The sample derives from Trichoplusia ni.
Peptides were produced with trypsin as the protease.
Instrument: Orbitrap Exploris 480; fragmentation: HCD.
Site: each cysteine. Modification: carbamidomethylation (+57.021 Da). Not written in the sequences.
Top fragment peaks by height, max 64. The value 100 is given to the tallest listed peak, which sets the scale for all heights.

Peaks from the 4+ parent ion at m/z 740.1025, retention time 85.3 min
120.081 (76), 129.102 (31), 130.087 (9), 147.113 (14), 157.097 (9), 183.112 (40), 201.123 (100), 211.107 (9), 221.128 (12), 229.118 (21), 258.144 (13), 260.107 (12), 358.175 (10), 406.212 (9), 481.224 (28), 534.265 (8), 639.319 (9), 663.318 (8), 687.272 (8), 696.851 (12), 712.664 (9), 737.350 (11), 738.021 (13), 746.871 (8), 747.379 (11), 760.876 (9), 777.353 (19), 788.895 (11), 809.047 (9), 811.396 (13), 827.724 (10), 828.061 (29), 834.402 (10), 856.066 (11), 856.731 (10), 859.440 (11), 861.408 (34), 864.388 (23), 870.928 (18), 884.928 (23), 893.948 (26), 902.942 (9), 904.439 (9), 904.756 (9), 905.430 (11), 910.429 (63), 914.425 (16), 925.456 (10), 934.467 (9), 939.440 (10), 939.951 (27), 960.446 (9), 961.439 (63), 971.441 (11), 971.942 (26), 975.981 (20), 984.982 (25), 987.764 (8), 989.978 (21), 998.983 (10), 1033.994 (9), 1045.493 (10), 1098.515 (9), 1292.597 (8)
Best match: EVFTGVDQLRREFSACTPSNEQMQK
Confidence: 90%
Close rivals: none
Modifications: only the fixed ones | Calculated monoisotopic mass: 2956.3807 Da | Precursor mass error: +0.1 ppm | Explained intensity: 58% | Cleavages seen: 10 of 24 | Source protein: Eukaryotic translation initiation factor 3 subunit M (LOC113508254, A0A7E5X1G5) | Protein positions: 141-165 | Taxon: Trichoplusia ni | Residues the ladder does not order: E1-V2, G5-D7, Q8-T17, E21-Q22, M23-Q24
Ion assignments:
120.081 76 Imm-F
129.102 31 y1-18
130.087 9 y1-17
147.113 14 y1
157.097 9 int(GV)
183.112 40 ?
201.123 100 a2
211.107 9 b2-18
221.128 12 ?
229.118 21 b2
258.144 13 y2-17
260.107 12 int(QM)
358.175 10 b3-18
406.212 9 y3
481.224 28 y8^2+
534.265 8 ?
639.319 9 ?
663.318 8 y5
687.272 8 int(PSNEQM)
696.851 12 ?
712.664 9 ?
737.350 11 y18^3+
738.021 13 ?
746.871 8 ?
747.379 11 ?
760.876 9 ?
777.353 19 y6
788.895 11 ?
809.047 9 ?
811.396 13 ?
827.724 10 y21^3+
828.061 29 y21^3+ M+1
834.402 10 ?
856.066 11 ?
856.731 10 ?
859.440 11 b15-18^2+
861.408 34 y22^3+
864.388 23 y7
870.928 18 ?
884.928 23 ?
893.948 26 ?
902.942 9 ?
904.439 9 ?
904.756 9 ?
905.430 11 ?
910.429 63 y23^3+
914.425 16 ?
925.456 10 ?
934.467 9 ?
939.440 10 ?
939.951 27 b16-17^2+
960.446 9 ?
961.439 63 y8
971.441 11 ?
971.942 26 ?
975.981 20 ?
984.982 25 ?
987.764 8 ?
989.978 21 b17-18^2+
998.983 10 b17^2+
1033.994 9 ?
1045.493 10 ?
1098.515 9 ?
1292.597 8 ?